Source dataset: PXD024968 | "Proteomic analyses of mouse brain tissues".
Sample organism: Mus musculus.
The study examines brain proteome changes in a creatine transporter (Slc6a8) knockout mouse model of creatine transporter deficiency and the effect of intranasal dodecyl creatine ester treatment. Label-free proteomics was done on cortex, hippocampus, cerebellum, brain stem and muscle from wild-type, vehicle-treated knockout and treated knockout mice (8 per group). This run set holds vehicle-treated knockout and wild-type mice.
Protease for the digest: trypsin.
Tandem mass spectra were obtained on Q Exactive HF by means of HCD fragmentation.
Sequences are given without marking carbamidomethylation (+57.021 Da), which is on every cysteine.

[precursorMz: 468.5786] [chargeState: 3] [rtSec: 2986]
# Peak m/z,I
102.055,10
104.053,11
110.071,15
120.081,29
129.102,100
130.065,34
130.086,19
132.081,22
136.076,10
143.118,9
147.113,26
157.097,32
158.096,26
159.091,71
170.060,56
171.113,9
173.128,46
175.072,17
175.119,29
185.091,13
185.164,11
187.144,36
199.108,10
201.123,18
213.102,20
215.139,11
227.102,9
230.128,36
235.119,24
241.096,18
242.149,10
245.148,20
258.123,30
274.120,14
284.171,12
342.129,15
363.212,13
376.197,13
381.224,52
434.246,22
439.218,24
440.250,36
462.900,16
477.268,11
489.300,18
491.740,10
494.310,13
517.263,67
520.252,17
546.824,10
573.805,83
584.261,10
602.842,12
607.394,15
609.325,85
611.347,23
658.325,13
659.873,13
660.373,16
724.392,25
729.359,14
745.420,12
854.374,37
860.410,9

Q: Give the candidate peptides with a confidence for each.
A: WALGVMAADASRR (prob. 0.99)

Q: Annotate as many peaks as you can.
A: {"104.053": "imm(M)", "159.091": "imm(W)", "175.119": "y1", "230.128": "a2", "242.149": "int(ALG)", "245.148": "y4^2", "258.123": "b2", "274.120": "int(MAA)", "439.218": "y8^2", "462.900": "prec-NH3^3", "517.263": "y10^2", "573.805": "y11^2", "609.325": "y12^2", "729.359": "y7-NH3", "860.410": "y8-NH3"}

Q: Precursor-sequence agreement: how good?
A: The calculated m/z is 468.5786, so the error is 0.0 ppm.

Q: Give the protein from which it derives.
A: Tripartite motif-containing protein 72 (Trim72, Q1XH17), residues 357 to 369.

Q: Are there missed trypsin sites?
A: Missed cleavages: 1; C-terminal to R12.